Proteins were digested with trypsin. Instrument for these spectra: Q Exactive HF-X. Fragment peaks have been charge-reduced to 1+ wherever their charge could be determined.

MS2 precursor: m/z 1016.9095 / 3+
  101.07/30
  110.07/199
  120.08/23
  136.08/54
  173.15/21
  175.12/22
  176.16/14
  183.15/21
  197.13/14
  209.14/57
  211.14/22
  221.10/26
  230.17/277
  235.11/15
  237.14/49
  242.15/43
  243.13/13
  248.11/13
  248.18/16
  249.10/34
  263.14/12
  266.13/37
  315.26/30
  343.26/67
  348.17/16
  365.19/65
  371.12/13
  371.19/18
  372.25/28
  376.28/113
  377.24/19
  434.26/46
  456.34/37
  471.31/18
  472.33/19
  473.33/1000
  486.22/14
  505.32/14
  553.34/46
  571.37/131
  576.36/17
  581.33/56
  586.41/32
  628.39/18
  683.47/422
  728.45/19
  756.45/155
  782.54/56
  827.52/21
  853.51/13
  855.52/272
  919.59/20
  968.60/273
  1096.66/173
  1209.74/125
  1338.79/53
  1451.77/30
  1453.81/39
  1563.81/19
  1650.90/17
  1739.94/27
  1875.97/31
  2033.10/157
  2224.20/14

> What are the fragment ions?
376.28 = y1, 473.33 = y2, 586.41 = y3, 683.47 = y4, 782.54 = y5, 919.59 = y6, 343.26 = b1, 456.34 = b2, 571.37 = b3, 628.39 = b4, 756.45 = b5, 855.52 = b6, 968.60 = b7, 1096.66 = b8, 1209.74 = b9, 1338.79 = b10, 1453.81 = b11, 1739.94 = b15, 1650.90 = b14-H2O, 315.26 = a1, 728.45 = a5, 827.52 = a6, 183.15 = internal PI-CO, 197.13 = internal VP, 209.14 = internal HV-CO, 211.14 = internal PI, 235.11 = internal AY, 237.14 = internal HV, 242.15 = internal IQ, 243.13 = internal LE, 263.14 = internal YV, 266.13 = internal QH, 365.19 = internal VQH, 371.19 = internal QLE, 486.22 = internal QLED, 101.07 = imm(Q), 110.07 = imm(H), 136.08 = imm(Y), 230.17 = cleaved tag

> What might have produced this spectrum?
[TMT6plex]-LIDGQVIQLEDGSAAYVQHVPIPK[TMT6plex], 0.99